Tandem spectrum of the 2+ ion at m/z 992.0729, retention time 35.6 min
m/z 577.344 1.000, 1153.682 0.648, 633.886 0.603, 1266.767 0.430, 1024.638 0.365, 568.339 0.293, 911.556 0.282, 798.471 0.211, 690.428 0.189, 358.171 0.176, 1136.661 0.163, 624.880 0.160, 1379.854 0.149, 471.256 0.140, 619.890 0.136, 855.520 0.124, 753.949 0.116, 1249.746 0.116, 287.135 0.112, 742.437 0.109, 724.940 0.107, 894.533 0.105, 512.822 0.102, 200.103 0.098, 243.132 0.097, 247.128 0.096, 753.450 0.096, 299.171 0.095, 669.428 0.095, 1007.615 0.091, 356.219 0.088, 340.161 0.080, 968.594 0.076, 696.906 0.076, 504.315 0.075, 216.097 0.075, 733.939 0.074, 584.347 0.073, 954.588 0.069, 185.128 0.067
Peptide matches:
* QAVITK(me2)ELIEIISGAAALD, 85%
Molecular formula: C89H155N21O29
Calculated monoisotopic mass: 1982.1300 Da
Error: +0.6 ppm
Intensity explained: 85%
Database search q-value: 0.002
Fragment annotation: 185.128 (int(AL)), 200.103 (b2), 216.097 (int(SGA)), 243.132 (int(EL)), 247.128 (y2), 287.135 (int(SGAA)), 299.171 (b3), 356.219 (int(ELI)), 504.315 (b9-NH3^2), 512.822 (b9^2), 568.339 (b10-H2O^2), 577.344 (b10^2), 624.880 (b11-H2O^2), 633.886 (b11^2), 669.428 (b6), 690.428 (b12^2), 724.940 (b13-H2O^2), 733.939 (b13^2), 753.450 (b14-H2O^2), 753.949 (b14-NH3^2), 798.471 (b7), 894.533 (b8-NH3), 911.556 (b8), 1007.615 (b9-NH3), 1024.638 (b9), 1136.661 (b10-NH3), 1153.682 (b10), 1249.746 (b11-NH3), 1266.767 (b11), 1379.854 (b12)

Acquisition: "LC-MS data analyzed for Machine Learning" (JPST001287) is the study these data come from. The material is from Mus musculus. Sample details: strain: C57BL/6; material: liver; health: healthy adult male; extract: tryptic and Lys-C peptides; mix: light and heavy dimethyl-labelled liver digest 1:1. The protease here was trypsin. MS used: Q Exactive.